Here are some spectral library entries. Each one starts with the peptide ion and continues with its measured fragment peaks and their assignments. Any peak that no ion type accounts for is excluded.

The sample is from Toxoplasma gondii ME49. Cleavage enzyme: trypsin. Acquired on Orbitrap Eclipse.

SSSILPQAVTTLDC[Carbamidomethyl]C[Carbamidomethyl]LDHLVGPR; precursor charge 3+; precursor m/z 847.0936
173.129 6 SI-CO internal
175.120 4 y1+
201.124 9 SI internal
226.119 18 PQ internal
244.093 23 b3-H2O+
254.152 5 VGP internal
262.103 7 b3+
272.173 5 y2+
297.156 22 PQA internal
329.190 18 y3+
357.178 29 b4-H2O+
375.188 14 b4+
428.260 8 y4+
497.271 5 PQAVT internal
541.347 5 y5+
678.406 15 y6+
828.900 15 y14++
878.426 13 y15++
913.954 25 y16++
969.477 6 y17-NH3++
1017.492 12 y18-H2O++
1026.507 100 y18++
1066.540 8 y9+
1083.050 16 y19++
1226.589 19 y10+
1341.601 25 y11+
1454.695 15 y12+
1555.731 19 y13+
1656.789 25 y14+
1755.856 10 y15+
P(correct): 0.99

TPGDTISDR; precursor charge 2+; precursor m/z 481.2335
86.096 28 immonium L/I
155.082 6 PG internal
171.113 16 a2+
175.119 30 y1+
199.107 14 b2+
270.108 12 PGD internal
371.160 6 b4+
377.177 13 y3+
421.706 6 y8-H2O++
430.710 75 y8++
472.229 100 p-H2O++
490.266 16 y4+
591.311 30 y5+
706.336 18 y6+
763.360 87 y7+
860.416 17 y8+
P(correct): 0.99

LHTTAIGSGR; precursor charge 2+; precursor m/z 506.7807
86.096 2 immonium L/I
110.071 17 immonium H
158.092 1 y1-NH3+
175.119 2 y1+
221.103 1 HT-H2O internal
223.156 14 a2+
239.114 6 HT internal
251.150 63 b2+
334.188 3 b3-H2O+
352.198 7 b3+
359.168 2 y4-NH3+
376.194 7 y4+
435.236 1 b4-H2O+
441.234 37 y9-H2O++
450.239 22 y9++
472.253 1 y5-NH3+
489.273 9 y5+
497.776 23 p-H2O++
524.284 1 b5+
560.315 11 y6+
643.352 2 y7-H2O+
661.363 36 y7+
744.400 17 y8-H2O+
745.386 1 y8-NH3+
762.410 100 y8+
899.467 2 y9+
P(correct): 0.99

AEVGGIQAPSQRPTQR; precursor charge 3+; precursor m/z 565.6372
101.071 1 immonium Q
102.055 3 immonium E
112.087 1 immonium R-NH3
129.101 8 VG-CO internal
157.096 2 VG internal
173.091 12 a2+
175.119 6 y1+
201.086 20 b2+
228.135 3 GGI internal
476.756 2 y8-NH3++
485.264 9 y8++
501.276 4 y4+
520.784 14 y9++
584.813 25 y10++
641.355 9 y11++
669.867 20 y12++
689.870 3 y13-NH3++
698.377 100 y13++
747.911 57 y14++
952.495 7 y8-NH3+
P(correct): 0.99

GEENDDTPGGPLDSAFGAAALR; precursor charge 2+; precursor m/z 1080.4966
159.075 3 a2+
175.118 9 y1+
187.071 5 b2+
199.108 2 TP internal
230.078 3 ND internal
359.242 4 y3+
430.278 4 y4+
528.158 3 b5-NH3+
537.267 5 PGGPLD internal
558.337 7 y6+
700.371 9 y15++
705.405 7 y7+
776.438 5 y8+
863.474 32 y9+
978.503 13 y10+
1188.637 21 y12+
1245.658 10 y13+
1302.682 15 y14+
1399.734 100 y15+
1500.777 7 y16+
1615.820 4 y17+
P(correct): 0.99

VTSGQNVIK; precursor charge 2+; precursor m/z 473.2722
84.080 4 immonium K-NH3
86.095 16 immonium L/I
101.070 3 immonium Q
129.101 7 y1-H2O+
130.085 6 y1-NH3+
147.112 18 y1+
161.092 4 TS-CO internal
173.128 56 a2+
183.112 14 b2-H2O+
189.087 3 TS internal
201.122 27 b2+
213.158 7 VI internal
214.118 4 NV internal
260.196 14 y2+
273.119 3 SGQ internal
300.130 3 GQN internal
327.203 4 NVI internal
359.263 6 y3+
387.161 9 SGQN internal
399.199 6 GQNV internal
570.253 5 b6-NH3+
587.279 8 b6+
601.365 5 y5+
658.389 27 y6+
727.412 5 y7-H2O+
728.393 4 y7-NH3+
745.421 100 y7+
828.454 6 y8-H2O+
846.470 56 y8+
P(correct): 0.99